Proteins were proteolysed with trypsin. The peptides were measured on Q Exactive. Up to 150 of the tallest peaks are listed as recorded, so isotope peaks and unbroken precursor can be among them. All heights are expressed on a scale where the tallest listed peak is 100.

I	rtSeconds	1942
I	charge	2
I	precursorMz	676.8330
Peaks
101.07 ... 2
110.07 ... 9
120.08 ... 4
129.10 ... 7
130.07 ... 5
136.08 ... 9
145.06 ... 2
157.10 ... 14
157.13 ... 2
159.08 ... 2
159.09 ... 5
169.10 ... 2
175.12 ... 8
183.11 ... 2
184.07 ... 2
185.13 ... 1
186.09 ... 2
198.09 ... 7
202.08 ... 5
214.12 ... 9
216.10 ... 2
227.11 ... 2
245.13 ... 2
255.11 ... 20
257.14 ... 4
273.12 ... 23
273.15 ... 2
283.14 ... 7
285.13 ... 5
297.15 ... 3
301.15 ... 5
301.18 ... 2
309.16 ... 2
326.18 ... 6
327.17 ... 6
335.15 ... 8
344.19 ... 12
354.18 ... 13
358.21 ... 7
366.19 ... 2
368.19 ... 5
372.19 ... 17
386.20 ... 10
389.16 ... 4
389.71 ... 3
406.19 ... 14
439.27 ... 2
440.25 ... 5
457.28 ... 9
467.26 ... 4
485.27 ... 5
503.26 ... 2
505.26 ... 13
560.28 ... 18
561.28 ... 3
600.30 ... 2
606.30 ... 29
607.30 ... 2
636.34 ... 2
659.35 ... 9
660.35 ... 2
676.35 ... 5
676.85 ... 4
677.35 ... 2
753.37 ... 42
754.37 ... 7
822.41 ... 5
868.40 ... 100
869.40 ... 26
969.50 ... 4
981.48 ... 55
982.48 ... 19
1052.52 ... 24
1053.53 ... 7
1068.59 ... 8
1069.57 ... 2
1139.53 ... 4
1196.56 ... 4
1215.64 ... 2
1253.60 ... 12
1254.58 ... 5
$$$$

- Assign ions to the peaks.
  y1 +R = 175.12, y2 +C(cam) = 335.15, y3 +A = 406.19, y4 +V = 505.26, y5 +T = 606.30, y6 +F = 753.37, y7 +D = 868.40, y8 +I = 981.48, y9 +A = 1052.52, y11 +GS = 1196.56, y12 +G = 1253.60, b2 +VG = 157.10, b3 +G = 214.12, b4 +S = 301.15, b5 +A = 372.19, b6 +I = 485.27, b7 +D = 600.30, y3-NH3 = 389.16, b4-H2O = 283.14, b5-H2O = 354.18, b6-H2O = 467.26, a2 = 129.10, a5 = 344.19, a6 = 457.28, internal-GS = 145.06, internal-AI-CO = 157.13, internal-SA = 159.08, internal-GGS-H2O = 184.07, internal-AI = 185.13, internal-GSA-H2O = 198.09, internal-GGS = 202.08, internal-GSA = 216.10, internal-GGSA = 273.12, immonium F = 120.08, y5 iso1 = 607.30, y6 iso1 = 754.37, y7 iso1 = 869.40, y8 iso1 = 982.48, y9 iso1 = 1053.53

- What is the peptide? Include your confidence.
  VGGSAIDFTVAC(cam)R (confident, 99%)

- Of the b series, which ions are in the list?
  b2, b3, b4, b5, b6 and b7.

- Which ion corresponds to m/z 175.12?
  m/z 175.12 is assigned as y1, that is, the last residue (R), charge 1+.

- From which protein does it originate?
  3-methyl-2-oxobutanoate dehydrogenase (2-methylpropanoyl-transferring) (BN1205_099490, B9PIV3), residues 76 to 88.

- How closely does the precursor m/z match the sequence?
  A theoretical m/z of 676.8350 puts the error at -2.9 ppm.